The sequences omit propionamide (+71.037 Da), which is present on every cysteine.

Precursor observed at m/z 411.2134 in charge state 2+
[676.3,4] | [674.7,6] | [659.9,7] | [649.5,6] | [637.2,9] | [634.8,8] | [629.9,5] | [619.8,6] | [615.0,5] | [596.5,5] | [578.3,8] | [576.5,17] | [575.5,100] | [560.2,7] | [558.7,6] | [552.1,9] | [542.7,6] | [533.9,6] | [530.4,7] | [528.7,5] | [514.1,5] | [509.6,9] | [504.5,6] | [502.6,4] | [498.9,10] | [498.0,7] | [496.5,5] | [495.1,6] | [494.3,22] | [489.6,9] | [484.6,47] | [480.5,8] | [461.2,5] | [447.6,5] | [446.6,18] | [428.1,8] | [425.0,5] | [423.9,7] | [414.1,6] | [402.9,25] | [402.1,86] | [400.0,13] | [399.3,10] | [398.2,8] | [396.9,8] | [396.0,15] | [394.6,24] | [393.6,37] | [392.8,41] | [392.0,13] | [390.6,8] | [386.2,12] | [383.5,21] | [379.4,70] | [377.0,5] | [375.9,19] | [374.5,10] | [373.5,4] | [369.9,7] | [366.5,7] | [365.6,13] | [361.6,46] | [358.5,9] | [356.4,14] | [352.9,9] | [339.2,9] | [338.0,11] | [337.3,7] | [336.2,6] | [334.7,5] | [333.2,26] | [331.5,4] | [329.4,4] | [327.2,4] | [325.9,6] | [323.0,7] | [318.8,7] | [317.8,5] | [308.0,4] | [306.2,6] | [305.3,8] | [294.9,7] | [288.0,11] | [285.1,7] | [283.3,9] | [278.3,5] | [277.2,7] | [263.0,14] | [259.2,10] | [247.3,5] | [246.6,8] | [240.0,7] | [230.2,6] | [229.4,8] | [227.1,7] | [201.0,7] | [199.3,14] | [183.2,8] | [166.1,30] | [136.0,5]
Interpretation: VM(+15.99)EISAR
Probability: 0.95
Mods: oxidation on M2; Monoisotopic mass: 820.4113 Da; Mass error: +1.2 ppm; Matched intensity: 20%; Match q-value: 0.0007; Protein match: Cobalamin synthesis protein P47K (CPZ25_018440, A0A4P9CC71); Position in protein: 184-190; Species: Eubacterium maltosivorans; Order not shown by the fragments: V1-M2, S5-R7
Fragment matches: [(575.5, "y5"), (402.1, "p-H2O++"), (333.2, "y3"), (446.6, "y4"), (489.6, "b4"), (247.3, "b2"), (447.6, "y4 iso1")]

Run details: Organism(s): Eubacterium maltosivorans. Sample conditions: material: cells; time: late exponential phase. The protease used was trypsin. Instrument and fragmentation method: LTQ Orbitrap, CID. The fragment scans are low resolution (about ±0.5 m/z).